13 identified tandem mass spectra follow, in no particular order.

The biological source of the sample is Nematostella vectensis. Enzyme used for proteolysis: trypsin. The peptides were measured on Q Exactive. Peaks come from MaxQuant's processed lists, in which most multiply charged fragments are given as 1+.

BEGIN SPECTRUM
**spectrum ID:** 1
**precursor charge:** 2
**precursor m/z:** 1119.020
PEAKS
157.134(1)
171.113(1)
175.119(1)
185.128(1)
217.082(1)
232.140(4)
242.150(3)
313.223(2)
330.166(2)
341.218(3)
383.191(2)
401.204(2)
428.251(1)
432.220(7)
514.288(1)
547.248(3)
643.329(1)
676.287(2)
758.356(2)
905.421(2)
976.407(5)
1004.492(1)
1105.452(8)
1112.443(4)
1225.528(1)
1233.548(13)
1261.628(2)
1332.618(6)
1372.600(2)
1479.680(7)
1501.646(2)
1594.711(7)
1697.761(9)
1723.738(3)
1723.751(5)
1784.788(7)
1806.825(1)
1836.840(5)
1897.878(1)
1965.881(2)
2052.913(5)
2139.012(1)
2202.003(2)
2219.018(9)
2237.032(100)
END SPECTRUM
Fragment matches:
175.119: y1
232.140: y2
432.220: y4
547.248: y5
676.287: y6
976.407: y8
1105.452: y9
1233.548: y10
1332.618: y11
1479.680: y12
1594.711: y13
1723.751: y14
1836.840: y15
1965.881: y16
2052.913: y17
185.128: b2
401.204: b4
514.288: b5
643.329: b6
758.356: b7
905.421: b8
1004.492: b9
1261.628: b11
383.191: b4-H2O
157.134: a2
2237.032: parent
330.166: int. LSE
Interpretation: ALSELEDFVKENWEDAEGR
Conf.: very high, 99%
Not ruled out: none
Calculated mass: 2236.0284 Da
Matched intensity: 79%
Protein match: PCI domain-containing protein (NEMVEDRAFT_v1g20376, A7S347)

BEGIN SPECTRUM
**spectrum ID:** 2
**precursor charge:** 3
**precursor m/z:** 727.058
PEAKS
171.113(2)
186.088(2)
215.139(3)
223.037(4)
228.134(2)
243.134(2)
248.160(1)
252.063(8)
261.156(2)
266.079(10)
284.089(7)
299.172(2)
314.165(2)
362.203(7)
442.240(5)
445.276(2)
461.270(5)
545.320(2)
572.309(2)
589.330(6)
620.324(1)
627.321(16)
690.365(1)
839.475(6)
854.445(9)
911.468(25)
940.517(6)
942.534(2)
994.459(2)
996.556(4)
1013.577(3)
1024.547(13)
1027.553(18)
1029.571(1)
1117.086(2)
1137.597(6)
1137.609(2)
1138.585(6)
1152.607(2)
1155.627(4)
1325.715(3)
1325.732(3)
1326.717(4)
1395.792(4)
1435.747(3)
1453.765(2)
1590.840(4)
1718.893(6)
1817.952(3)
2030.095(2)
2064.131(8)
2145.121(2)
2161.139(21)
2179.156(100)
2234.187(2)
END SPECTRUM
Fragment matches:
248.160: y2
362.203: y4
461.270: y5
589.330: y6
839.475: y8
940.517: y9
1027.553: y10
1325.715: y13
2064.131: y20
442.240: b4
627.321: b6
314.165: b6++
854.445: b8
911.468: b9
1024.547: b10
1152.607: b11
620.324: b12++
1453.765: b14
1590.840: b15
1718.893: b16
1817.952: b17
572.309: y6-NH3
1137.597: y11-H2O
1138.585: y11-NH3
1435.747: b14-H2O
996.556: a10
2179.156: parent
171.113: int. AV
186.088: int. GQ
215.139: int. TL
228.134: int. QV
299.172: int. QGL
1326.717: y13 isotope
Interpretation: DRAVGQVQGLQSTLHQVGGTK
Conf.: very high, 99%
Not ruled out: none
Calculated mass: 2178.1505 Da
Matched intensity: 77%
Protein match: Sperm-associated antigen 16 protein (NEMVEDRAFT_v1g192584, A7SR29)

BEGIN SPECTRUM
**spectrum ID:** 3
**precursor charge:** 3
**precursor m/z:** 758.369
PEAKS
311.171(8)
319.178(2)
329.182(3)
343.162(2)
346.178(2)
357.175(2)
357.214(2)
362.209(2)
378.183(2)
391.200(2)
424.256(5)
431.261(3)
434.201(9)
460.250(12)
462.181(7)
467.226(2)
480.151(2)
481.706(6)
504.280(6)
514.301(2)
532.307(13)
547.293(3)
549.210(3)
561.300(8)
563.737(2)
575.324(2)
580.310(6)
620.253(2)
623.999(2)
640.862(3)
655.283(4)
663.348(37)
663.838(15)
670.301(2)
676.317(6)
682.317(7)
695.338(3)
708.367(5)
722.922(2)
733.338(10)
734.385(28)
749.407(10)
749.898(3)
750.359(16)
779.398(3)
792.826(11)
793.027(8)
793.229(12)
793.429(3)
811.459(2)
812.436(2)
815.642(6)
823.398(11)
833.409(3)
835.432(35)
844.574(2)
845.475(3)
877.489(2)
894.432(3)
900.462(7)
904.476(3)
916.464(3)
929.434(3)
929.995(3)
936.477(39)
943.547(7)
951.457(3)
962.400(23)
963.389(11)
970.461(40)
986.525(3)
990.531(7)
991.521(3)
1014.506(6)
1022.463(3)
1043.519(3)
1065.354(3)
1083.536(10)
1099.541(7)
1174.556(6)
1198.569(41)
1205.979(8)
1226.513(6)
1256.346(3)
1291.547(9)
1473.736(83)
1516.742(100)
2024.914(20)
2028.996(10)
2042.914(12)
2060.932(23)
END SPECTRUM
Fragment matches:
431.261: y4
532.307: y5
663.348: y6
734.385: y7
835.432: y8
936.477: y9
1099.541: y10
2060.932: y19
514.301: b5
1174.556: b11
2042.914: y19-H2O
1022.463: y19-NH3++
311.171: int. TNL-H2O
329.182: int. TNL
343.162: int. LND
462.181: int. PGFC[+57.0215]
549.210: int. PGFC[+57.0215]S
Interpretation: LVPGFC[+57.0215]SALNDYTTAMTNLGK
Conf.: high, 90%
Not ruled out: none
Calculated mass: 2272.0868 Da
Matched intensity: 26%
Protein match: Fe2OG dioxygenase domain-containing protein (NEMVEDRAFT_v1g238327, A7RHL8)

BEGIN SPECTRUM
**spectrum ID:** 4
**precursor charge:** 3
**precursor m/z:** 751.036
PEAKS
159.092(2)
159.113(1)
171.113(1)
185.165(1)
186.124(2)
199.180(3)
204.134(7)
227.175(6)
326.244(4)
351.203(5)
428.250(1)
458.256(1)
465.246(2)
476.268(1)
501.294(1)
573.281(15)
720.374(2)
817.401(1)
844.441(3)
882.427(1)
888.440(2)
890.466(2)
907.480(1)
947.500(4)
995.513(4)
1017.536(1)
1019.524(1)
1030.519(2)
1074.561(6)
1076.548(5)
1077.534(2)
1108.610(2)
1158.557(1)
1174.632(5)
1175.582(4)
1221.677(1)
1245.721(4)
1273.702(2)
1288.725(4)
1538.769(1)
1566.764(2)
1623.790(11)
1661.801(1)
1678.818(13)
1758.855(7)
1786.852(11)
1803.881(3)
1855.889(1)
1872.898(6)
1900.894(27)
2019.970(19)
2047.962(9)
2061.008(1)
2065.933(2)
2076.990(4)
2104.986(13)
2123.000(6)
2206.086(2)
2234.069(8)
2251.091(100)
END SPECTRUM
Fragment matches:
204.134: y2
351.203: y3
465.246: y4
1678.818: y14
171.113: b2
458.256: b4
573.281: b5
817.401: b7
888.440: b8
1175.582: b10
1566.764: b13
1623.790: b14
1786.852: b15
1900.894: b16
2047.962: b17
2104.986: b18
186.124: y2-H2O
1661.801: y14-NH3
1158.557: b10-NH3
1538.769: a13
1758.855: a15
1872.898: a16
2019.970: a17
2076.990: a18
2251.091: parent
Interpretation: AVMRDPFAMRPFFGYNFGK
Conf.: very high, 99%
Not ruled out: none
Calculated mass: 2250.0867 Da
Matched intensity: 73%

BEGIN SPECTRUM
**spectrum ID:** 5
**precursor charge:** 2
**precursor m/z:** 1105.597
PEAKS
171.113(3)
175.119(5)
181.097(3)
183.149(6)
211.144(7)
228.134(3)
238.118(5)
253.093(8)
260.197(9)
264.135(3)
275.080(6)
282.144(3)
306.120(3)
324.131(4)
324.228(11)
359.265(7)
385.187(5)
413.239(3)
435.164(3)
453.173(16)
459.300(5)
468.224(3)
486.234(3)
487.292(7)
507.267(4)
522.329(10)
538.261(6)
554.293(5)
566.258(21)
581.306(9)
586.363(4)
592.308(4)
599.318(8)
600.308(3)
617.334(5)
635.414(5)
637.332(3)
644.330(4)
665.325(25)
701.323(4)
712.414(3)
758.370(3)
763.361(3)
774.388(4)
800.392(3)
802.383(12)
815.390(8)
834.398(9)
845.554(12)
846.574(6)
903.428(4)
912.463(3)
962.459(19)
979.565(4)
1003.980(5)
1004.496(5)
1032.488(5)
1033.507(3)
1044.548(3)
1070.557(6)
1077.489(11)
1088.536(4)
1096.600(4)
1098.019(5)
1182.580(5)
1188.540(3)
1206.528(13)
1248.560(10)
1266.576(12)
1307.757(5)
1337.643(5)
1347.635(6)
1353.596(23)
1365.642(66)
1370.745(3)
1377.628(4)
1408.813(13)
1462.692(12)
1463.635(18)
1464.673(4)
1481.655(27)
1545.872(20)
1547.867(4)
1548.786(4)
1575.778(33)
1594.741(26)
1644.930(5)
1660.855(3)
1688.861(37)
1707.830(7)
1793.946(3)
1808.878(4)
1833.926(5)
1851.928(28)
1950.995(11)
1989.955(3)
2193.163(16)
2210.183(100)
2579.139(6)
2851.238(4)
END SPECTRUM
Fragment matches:
260.197: y2
359.265: y3
522.329: y4
635.414: y5
845.554: y7
1307.757: y11
1408.813: y12
1545.872: y13
1644.930: y14
253.093: b2
324.131: b3
453.173: b4
566.258: b5
665.325: b6
802.383: b7
903.428: b8
1266.576: b11
1365.642: b12
1462.692: b13
1575.778: b14
1688.861: b15
1851.928: b16
1950.995: b17
306.120: b3-H2O
435.164: b4-H2O
1248.560: b11-H2O
1347.635: b12-H2O
1833.926: b16-H2O
538.261: a5
637.332: a6
774.388: a7
1337.643: a12
1096.600: parent-H2O++
2210.183: parent
183.149: int. PI-CO
211.144: int. PI
324.228: int. PIL
413.239: int. AEIV
487.292: int. PILY
586.363: int. PILYV
Interpretation: HDAEIVHTESFVPILYVLK
Conf.: very high, 99%
Not ruled out: none
Calculated mass: 2209.1783 Da
Matched intensity: 60%

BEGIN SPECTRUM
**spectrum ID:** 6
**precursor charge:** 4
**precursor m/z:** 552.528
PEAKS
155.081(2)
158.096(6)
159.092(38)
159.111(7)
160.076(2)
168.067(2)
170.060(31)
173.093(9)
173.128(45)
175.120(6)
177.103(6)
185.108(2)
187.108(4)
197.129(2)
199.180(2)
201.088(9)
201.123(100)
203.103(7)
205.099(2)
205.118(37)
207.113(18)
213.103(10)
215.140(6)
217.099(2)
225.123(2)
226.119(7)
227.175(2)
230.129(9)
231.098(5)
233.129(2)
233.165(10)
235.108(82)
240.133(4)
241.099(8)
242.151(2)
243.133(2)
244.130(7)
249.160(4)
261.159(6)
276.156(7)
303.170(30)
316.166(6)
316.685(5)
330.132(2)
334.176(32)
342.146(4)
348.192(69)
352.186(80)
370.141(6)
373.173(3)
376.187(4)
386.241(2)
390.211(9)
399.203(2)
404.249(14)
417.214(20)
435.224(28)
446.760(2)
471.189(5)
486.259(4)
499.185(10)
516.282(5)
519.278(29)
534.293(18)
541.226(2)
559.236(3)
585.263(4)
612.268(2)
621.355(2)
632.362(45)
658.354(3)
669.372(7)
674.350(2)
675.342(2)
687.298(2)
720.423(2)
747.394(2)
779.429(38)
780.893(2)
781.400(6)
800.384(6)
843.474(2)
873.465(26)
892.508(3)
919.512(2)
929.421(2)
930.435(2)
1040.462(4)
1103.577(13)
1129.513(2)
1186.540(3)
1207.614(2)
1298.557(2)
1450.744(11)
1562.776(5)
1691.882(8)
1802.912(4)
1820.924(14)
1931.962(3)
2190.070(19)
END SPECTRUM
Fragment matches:
276.156: y2
404.249: y3
519.278: y4
632.362: y5
316.685: y5++
779.429: y6
892.508: y7
446.760: y7++
1207.614: y10
1450.744: y12
1691.882: y14
1820.924: y15
674.350: y17+++
1186.540: b10
1931.962: b16
386.241: y3-H2O
780.893: y13-H2O++
781.400: y13-NH3++
1802.912: y15-H2O
585.263: b10-NH3++
1298.557: b11-NH3
230.129: a2
330.132: int. AEE
373.173: int. DKE
376.187: int. FLD
486.259: int. LDKE
159.092: imm W
Interpretation: WAEELQDKADELFLDKEK
Conf.: very high, 99%
Not ruled out: none
Calculated mass: 2206.0794 Da
Matched intensity: 23%
Protein match: Spermatogenesis-associated protein 20-like TRX domain-containing protein (NEMVEDRAFT_v1g171824, A7SLB5)

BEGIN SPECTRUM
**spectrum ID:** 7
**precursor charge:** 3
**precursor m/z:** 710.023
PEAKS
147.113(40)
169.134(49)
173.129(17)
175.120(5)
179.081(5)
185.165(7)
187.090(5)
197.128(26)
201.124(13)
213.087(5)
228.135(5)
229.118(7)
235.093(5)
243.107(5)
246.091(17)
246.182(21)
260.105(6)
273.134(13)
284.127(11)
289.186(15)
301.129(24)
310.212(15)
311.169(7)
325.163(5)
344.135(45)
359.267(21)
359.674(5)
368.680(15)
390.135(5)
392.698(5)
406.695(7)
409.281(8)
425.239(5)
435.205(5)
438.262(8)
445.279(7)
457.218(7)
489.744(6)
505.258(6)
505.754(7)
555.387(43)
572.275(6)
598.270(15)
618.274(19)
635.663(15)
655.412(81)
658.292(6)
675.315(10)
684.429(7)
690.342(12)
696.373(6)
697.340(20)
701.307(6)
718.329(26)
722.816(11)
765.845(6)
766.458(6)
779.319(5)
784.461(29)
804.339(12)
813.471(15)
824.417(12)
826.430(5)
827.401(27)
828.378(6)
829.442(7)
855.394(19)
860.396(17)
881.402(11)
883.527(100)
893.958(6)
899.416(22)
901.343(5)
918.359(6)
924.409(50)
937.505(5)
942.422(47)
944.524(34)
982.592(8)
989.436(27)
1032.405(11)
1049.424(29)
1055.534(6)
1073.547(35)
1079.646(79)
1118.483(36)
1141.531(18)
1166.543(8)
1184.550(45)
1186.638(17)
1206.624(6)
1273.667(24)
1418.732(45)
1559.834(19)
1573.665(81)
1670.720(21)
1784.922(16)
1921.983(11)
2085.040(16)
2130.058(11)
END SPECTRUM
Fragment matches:
147.113: y1
289.186: y3
445.279: y5
655.412: y7
784.461: y8
883.527: y9
982.592: y10
1079.646: y11
618.274: b5
804.339: b7
1049.424: b9
201.124: y2-NH3
918.359: b8-NH3
1032.405: b9-NH3
235.093: a2
228.135: int. GVA
311.169: int. NPV
425.239: int. PVVE
Interpretation: MMQNLGEMNPVVEPLGVAAK
Conf.: very high, 99%
Not ruled out: none
Calculated mass: 2127.0527 Da
Matched intensity: 26%
Protein match: Talin (NEMVEDRAFT_v1g159935, A7RL15)

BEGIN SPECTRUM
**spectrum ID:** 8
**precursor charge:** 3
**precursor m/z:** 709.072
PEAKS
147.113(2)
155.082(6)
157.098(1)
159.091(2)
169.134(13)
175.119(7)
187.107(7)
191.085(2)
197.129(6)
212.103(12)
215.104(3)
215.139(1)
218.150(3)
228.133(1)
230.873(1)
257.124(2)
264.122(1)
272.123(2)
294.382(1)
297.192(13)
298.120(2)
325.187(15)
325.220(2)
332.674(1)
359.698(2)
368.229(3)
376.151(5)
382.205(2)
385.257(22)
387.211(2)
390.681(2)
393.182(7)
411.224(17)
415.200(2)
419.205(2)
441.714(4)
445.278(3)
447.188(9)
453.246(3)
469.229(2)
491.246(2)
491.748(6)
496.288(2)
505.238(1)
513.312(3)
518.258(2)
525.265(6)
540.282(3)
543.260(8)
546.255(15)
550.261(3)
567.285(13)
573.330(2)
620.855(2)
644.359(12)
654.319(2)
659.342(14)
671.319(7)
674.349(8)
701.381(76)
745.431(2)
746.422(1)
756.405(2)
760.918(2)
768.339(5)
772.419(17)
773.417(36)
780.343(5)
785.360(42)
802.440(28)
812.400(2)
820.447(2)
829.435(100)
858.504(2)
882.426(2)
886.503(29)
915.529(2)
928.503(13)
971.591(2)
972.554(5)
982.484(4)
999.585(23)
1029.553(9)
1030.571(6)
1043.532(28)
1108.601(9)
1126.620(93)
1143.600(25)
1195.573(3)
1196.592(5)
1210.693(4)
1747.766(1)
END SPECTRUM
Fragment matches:
147.113: y1
218.150: y2
445.278: y4
573.330: y5
701.381: y7
802.440: y8
915.529: y9
972.554: y10
1029.553: y11
1126.620: y12
325.220: b3
674.349: b6
773.417: b7
387.211: b7++
886.503: b8
999.585: b9
1210.693: b12
1108.601: y12-H2O
756.405: b7-NH3
858.504: a8
971.591: a9
212.103: int. PGG
228.133: int. GGL
257.124: int. GAQ
325.187: int. LPGG
376.151: int. PYD
447.188: int. PYDA
546.255: int. PYDAV
659.342: int. PYDAVI
Interpretation: KVPYDAVILPGGLTGAQNLAK
Conf.: very high, 99%
Not ruled out: none
Calculated mass: 2124.1943 Da
Matched intensity: 46%
Protein match: DJ-1/PfpI domain-containing protein (NEMVEDRAFT_v1g190290, A7SJ12)

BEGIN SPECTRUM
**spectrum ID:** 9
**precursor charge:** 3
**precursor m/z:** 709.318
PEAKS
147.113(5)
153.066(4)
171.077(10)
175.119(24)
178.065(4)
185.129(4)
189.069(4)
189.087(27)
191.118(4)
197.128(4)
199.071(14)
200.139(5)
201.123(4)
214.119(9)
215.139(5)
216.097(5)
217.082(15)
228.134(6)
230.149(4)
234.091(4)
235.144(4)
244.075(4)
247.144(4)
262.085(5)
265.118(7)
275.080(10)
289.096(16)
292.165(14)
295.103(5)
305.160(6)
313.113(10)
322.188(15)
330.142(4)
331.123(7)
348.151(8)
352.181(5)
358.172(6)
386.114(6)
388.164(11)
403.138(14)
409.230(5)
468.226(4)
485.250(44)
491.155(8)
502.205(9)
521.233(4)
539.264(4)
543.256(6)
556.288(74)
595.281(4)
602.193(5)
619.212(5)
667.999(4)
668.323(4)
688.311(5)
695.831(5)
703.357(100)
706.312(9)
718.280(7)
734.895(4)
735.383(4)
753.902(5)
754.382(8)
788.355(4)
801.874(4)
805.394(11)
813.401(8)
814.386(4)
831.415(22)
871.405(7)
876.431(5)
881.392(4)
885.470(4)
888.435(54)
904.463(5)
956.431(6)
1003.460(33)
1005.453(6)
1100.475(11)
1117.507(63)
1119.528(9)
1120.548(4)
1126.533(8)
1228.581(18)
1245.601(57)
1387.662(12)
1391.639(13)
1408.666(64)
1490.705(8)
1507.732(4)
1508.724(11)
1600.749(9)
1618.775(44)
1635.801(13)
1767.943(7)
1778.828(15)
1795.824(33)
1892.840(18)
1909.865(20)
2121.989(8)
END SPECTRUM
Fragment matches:
175.119: y1
322.188: y2
485.250: y3
556.288: y4
703.357: y5
352.181: y5++
831.415: y6
888.435: y7
1003.460: y8
1117.507: y9
1245.601: y10
1408.666: y11
1507.732: y12
1635.801: y13
1795.824: y14
1909.865: y15
217.082: b2
331.123: b3
491.155: b4
619.212: b5
718.280: b6
305.160: y2-NH3
468.226: y3-NH3
539.264: y4-NH3
814.386: y6-NH3
871.405: y7-NH3
1100.475: y9-NH3
1228.581: y10-NH3
1391.639: y11-NH3
695.831: y11-H2O++
1490.705: y12-NH3
1618.775: y13-NH3
1892.840: y15-NH3
199.071: b2-H2O
313.113: b3-H2O
602.193: b5-NH3
189.087: a2
200.139: int. QV-CO
216.097: int. TN
228.134: int. QV
275.080: int. NC[+57.0215]
289.096: int. C[+57.0215]Q
292.165: int. YK
358.172: int. KND
388.164: int. C[+57.0215]QV
403.138: int. NC[+57.0215]Q
502.205: int. NC[+57.0215]QV
521.233: int. YKND
Interpretation: DTNC[+57.0215]QVYKNDGQFAYFR
Conf.: very high, 99%
Not ruled out: none
Calculated mass: 2124.9323 Da
Matched intensity: 75%
Protein match: ZP domain-containing protein (NEMVEDRAFT_v1g204835, A7S0C8)

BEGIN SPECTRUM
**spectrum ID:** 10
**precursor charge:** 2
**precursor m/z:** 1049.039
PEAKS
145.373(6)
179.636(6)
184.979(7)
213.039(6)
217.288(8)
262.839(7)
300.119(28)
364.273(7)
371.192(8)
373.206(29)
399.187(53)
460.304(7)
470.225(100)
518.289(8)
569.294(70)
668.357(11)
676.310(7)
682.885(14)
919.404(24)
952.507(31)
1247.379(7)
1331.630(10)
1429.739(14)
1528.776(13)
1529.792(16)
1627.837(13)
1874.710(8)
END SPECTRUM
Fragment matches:
373.206: y3
676.310: y6
919.404: y8
1429.739: y13
1528.776: y14
1627.837: y15
300.119: b3
399.187: b4
470.225: b5
569.294: b6
668.357: b7
952.507: b10
371.192: a4
1529.792: y14 isotope
Interpretation: [+42.0106]-AADVAVVVNALLNEDSTPEK
Conf.: high, 90%
Not ruled out: none
Calculated mass: 2096.0637 Da
Matched intensity: 80%
Protein match: Pre-rRNA-processing protein RIX1 N-terminal domain-containing protein (NEMVEDRAFT_v1g243054, A7S5S7)

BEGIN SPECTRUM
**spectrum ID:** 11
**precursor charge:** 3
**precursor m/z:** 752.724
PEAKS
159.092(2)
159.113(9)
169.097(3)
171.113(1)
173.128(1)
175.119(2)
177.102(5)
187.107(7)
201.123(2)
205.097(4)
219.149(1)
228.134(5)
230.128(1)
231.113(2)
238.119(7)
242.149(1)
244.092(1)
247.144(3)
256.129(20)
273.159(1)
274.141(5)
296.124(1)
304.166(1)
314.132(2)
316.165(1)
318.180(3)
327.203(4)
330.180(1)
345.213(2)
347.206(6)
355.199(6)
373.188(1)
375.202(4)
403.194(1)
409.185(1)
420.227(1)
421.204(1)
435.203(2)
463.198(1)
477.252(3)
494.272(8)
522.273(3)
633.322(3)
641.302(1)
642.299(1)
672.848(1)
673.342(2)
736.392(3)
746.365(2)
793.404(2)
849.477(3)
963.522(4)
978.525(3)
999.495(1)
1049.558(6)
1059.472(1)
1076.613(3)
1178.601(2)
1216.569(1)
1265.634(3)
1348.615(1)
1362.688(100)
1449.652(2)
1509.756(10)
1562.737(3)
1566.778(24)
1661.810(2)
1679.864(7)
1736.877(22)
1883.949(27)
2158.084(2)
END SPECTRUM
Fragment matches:
736.392: y6
849.477: y7
978.525: y8
1049.558: y9
1178.601: y10
1265.634: y11
633.322: y11++
1362.688: y12
1509.756: y13
1566.778: y14
1679.864: y15
1736.877: y16
1883.949: y17
187.107: b2
274.141: b3
672.848: y12-H2O++
169.097: b2-H2O
256.129: b3-H2O
355.199: b4-H2O
159.113: a2
171.113: int. GL
177.102: int. FG-CO
205.097: int. FG
219.149: int. VF-CO
228.134: int. LN
247.144: int. VF
296.124: int. PSE-H2O
304.166: int. VFG
314.132: int. PSE
318.180: int. FGL
347.206: int. KFA
375.202: int. FGLG
421.204: int. SSVF
Interpretation: VSSVFGLGFPSEAELNKFAEK
Conf.: very high, 99%
Not ruled out: none
Calculated mass: 2255.1474 Da
Matched intensity: 78%
Protein match: WH1 domain-containing protein (NEMVEDRAFT_v1g91920, A7RSE6)

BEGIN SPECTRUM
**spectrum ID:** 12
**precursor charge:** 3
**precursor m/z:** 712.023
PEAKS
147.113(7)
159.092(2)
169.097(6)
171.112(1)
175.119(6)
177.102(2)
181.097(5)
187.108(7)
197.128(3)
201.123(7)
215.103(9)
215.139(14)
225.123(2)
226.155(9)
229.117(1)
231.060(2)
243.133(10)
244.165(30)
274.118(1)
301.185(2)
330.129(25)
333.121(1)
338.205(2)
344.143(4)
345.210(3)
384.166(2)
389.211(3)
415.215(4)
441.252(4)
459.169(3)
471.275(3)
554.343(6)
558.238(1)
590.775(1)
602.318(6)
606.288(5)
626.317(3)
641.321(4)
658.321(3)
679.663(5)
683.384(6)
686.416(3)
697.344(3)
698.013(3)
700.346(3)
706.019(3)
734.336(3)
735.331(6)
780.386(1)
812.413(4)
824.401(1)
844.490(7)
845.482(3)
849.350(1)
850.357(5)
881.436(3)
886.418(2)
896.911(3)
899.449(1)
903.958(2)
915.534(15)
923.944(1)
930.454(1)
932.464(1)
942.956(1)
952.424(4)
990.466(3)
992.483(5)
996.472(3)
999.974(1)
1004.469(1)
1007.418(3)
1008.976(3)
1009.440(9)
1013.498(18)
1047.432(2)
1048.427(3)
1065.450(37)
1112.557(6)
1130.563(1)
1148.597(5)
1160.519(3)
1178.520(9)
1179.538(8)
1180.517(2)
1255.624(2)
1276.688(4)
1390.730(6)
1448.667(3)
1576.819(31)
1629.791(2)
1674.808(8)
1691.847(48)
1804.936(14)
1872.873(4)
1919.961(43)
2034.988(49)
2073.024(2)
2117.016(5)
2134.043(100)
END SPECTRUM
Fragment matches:
147.113: y1
244.165: y2
345.210: y3
1148.597: y10
1276.688: y11
1390.730: y12
1576.819: y13
1691.847: y14
1804.936: y15
602.318: y15+++
1919.961: y16
2034.988: y17
215.103: b2
330.129: b3
558.238: b5
226.155: y2-H2O
1674.808: y14-NH3
1008.976: y17-H2O++
886.418: b15-H2O++
1872.873: b16-H2O
187.108: a2
706.019: parent-H2O+++
2134.043: parent
201.123: int. DI-CO
229.117: int. DI
231.060: int. DD
344.143: int. DDI
459.169: int. DDID
159.092: imm W
Interpretation: VDDIDWNKRPNSTFTTPK
Conf.: very high, 99%
Not ruled out: none
Calculated mass: 2133.0491 Da
Matched intensity: 58%

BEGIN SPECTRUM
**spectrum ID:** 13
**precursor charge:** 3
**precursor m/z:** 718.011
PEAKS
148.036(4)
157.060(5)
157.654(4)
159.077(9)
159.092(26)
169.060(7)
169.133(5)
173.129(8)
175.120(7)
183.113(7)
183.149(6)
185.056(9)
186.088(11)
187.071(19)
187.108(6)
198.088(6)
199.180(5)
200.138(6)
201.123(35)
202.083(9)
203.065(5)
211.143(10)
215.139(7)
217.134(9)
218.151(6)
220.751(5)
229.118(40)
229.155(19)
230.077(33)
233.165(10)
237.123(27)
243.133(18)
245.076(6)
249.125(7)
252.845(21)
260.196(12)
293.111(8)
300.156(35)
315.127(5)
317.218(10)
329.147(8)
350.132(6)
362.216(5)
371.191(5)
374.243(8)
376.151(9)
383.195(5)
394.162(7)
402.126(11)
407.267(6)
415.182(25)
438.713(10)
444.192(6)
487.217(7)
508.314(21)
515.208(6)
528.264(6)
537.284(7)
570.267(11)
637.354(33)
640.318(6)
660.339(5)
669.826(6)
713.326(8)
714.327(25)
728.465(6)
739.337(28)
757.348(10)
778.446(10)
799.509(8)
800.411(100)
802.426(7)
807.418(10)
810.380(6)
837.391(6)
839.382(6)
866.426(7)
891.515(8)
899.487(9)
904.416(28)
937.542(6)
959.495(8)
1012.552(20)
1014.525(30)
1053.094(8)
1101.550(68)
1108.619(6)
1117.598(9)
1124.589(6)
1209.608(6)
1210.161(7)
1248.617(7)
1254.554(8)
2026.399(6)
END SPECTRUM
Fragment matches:
260.196: y2
407.267: y3
508.314: y4
637.354: y5
800.411: y6
899.487: y7
1014.525: y8
1101.550: y9
1248.617: y10
230.077: b2
402.126: b4
515.208: b5
757.348: b7
904.416: b8
739.337: b7-H2O
202.083: a2
487.217: a5
350.132: int. FSD
376.151: int. YET-H2O
394.162: int. YET
537.284: int. KNFF
Interpretation: NDDGIKNFFSDVYETFIK
Conf.: very high, 99%
Not ruled out: none
Calculated mass: 2151.0161 Da
Matched intensity: 38%
Protein match: Probable trafficking protein particle complex subunit 2 (v1g94938, A7RVK7)